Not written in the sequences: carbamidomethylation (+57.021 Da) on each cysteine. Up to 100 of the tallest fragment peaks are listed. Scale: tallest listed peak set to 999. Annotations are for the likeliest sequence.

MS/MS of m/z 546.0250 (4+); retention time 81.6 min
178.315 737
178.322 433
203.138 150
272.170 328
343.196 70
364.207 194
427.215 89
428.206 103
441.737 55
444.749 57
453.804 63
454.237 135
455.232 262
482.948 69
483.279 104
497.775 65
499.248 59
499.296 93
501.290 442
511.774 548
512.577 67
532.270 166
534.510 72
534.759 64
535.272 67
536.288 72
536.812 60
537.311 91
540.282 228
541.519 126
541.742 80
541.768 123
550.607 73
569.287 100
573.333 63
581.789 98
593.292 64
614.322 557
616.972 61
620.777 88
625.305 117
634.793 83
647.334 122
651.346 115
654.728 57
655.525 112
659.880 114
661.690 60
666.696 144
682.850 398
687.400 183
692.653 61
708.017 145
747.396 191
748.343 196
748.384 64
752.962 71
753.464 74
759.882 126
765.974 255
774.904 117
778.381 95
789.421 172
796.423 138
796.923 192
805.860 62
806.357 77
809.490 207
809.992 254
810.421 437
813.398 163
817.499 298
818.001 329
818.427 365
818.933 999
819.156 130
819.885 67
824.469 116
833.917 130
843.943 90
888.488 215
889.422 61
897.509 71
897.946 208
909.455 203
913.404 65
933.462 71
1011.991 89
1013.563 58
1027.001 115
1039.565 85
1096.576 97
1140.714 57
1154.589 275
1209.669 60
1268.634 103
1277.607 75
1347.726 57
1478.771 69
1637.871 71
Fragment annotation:
* 532.270 = y5
* 581.789 = y10^2
* 625.305 = y11^2 +S
* 889.422 = z8
* 748.343 = z13^2
* 805.860 = z14^2 +D
* 759.882 = b13^2
* 550.607 = b14^3 +M
* 593.292 = b15^3 +Q
* 616.972 = b16^3 +A
* 687.400 = c6
* 647.334 = c11^2
* 833.917 = c14^2 +ELM
* 897.946 = c15^2 +Q
* 933.462 = c16^2 +A
* 541.519 = parent-18^4
* 541.768 = parent-17^4
* 806.357 = z14^2 M+1
Shortlist: {"KVIDVDDFSKEELMQAEGK": "fairly confident"}
PTMs: none
Molecular formula: C94H153N23O34S
Monoisotopic mass: 2180.0671 Da
Bonds covered: 9 of 18
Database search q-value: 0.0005
Neutral mass: 2180.071 Da
Residues whose order the peaks leave open: K1-V5, D7-F8, K10-E11, E12-L13, E17-K19

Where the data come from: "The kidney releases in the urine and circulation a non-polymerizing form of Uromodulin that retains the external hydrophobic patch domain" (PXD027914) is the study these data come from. Digestion protease: trypsin. Peptides were fragmented with EThcD.